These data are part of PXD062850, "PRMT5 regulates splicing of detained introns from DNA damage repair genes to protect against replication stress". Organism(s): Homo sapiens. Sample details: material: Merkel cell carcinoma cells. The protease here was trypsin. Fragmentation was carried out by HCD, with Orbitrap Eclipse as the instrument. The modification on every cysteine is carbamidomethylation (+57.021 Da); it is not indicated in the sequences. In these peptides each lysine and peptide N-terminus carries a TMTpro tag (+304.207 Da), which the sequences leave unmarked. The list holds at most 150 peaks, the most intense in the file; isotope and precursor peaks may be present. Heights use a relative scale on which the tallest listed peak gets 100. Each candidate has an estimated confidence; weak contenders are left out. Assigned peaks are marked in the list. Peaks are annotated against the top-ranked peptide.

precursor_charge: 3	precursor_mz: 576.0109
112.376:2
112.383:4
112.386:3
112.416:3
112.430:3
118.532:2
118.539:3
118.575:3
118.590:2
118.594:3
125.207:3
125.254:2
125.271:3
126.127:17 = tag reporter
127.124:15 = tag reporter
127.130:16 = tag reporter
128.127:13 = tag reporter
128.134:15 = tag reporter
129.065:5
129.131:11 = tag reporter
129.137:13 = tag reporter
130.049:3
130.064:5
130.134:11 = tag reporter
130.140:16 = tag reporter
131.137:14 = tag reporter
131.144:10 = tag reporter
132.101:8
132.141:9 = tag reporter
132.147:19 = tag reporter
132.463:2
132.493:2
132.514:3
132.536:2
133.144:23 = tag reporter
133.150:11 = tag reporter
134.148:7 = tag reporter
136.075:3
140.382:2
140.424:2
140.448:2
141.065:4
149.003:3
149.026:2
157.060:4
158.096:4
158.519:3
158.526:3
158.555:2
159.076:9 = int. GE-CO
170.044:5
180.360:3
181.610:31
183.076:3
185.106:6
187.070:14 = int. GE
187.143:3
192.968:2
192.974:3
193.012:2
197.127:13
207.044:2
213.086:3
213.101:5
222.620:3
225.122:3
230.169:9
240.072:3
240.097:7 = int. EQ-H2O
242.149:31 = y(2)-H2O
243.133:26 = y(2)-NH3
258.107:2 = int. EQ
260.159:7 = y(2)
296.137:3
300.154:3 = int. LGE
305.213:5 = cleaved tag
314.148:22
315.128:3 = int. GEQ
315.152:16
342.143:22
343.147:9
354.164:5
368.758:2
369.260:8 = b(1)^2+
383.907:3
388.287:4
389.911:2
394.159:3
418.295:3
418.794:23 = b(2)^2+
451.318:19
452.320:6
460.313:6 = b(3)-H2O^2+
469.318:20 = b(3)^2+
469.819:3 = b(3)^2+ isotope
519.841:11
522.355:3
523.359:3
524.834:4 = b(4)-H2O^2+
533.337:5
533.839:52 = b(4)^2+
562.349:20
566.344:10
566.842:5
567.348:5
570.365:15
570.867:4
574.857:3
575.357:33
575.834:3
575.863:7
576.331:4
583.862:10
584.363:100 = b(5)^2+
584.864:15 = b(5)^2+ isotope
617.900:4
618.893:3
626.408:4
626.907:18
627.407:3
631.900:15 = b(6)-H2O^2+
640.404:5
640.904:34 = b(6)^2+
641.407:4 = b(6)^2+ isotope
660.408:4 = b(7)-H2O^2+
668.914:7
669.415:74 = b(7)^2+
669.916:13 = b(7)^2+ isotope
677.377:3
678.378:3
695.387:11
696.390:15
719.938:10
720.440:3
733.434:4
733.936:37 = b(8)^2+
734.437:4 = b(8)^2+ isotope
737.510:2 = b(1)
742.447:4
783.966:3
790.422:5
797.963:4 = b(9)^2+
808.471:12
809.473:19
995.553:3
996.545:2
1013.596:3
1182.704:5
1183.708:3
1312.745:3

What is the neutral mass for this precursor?
The calculation (m/z − 1.00728) × 3 returns 1725.011 Da.

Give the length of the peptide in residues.
It contains 10 residues.

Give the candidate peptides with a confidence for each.
KVTETLGEQL
Match confidence: very strong, 99%

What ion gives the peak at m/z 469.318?
You are looking at b(3)^2+ at m/z 469.318, which corresponds to the first 3 residues (KVT), charge 2+.

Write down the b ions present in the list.
b1, b2, b3, b4, b5, b6, b7, b8 and b9.

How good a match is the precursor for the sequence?
Since the calculated m/z is 576.0129, the error works out to -3.5 ppm.